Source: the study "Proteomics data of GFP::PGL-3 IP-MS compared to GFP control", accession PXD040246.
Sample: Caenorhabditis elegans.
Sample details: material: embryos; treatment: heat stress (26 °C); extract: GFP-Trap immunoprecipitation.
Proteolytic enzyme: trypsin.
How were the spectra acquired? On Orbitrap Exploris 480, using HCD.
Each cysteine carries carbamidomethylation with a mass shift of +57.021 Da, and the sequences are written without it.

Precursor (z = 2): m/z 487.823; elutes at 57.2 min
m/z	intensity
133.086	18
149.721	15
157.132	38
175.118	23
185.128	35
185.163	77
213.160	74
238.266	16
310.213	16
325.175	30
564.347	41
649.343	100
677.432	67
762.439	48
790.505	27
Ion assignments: 175.12 (y1 +R), 564.35 (y4 +YLI), 677.43 (y5 +L), 185.13 (b2 +AL), 157.13 (a2)
First choice: ALILYLIR, 99%
Molecular formula: C48H83N11O10 | Theoretical neutral mass: 973.6324 Da | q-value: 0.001